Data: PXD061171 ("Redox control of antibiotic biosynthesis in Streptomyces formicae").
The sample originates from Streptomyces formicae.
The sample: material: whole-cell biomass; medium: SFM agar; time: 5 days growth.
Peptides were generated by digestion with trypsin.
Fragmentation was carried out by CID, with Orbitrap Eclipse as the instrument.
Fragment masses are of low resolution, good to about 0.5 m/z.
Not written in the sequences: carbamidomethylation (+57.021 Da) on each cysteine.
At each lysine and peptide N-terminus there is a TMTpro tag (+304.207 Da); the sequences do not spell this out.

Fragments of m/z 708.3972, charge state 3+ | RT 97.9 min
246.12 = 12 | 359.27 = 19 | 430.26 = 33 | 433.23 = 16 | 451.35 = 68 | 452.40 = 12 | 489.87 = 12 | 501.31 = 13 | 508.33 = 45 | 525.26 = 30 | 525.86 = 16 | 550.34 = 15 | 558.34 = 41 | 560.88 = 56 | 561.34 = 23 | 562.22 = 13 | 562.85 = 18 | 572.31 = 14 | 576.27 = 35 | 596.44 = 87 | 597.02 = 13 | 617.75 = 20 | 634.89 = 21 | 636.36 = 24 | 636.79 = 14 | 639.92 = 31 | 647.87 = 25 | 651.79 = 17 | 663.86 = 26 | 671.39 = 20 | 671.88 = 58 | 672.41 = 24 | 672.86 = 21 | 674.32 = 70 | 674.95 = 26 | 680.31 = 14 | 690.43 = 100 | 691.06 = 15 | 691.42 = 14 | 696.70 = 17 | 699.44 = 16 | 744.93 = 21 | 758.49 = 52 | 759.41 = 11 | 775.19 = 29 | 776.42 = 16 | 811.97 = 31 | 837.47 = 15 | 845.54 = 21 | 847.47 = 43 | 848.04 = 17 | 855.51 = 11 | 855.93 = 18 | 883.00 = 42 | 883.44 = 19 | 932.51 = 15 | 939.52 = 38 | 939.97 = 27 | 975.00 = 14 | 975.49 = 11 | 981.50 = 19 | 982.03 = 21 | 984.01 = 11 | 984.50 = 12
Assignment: TVFAAALAAASSGEAAAIAR (prob. 90%)
Modified residues: only the fixed ones | Chemical formula: C87[13C]7H156N24[15N]2O29 | Precursor error: -0.4 ppm | Explained intensity: 32% | Bonds covered: 9 of 19 | Order not fixed by the main ion series: T1-A10, G13-E14
Explained peaks: 246.12 y2; 359.27 y3; 430.26 y4; 501.31 y5; 572.31 y6; 596.44 b10^2+; 639.92 b11^2+; 674.32 b12-18^2+; 758.49 y8; 759.41 y8 M+1; 811.97 b15^2+; 845.54 y9; 847.47 b16^2+; 883.00 b17^2+; 932.51 y10; 939.52 b18^2+; 975.00 b19^2+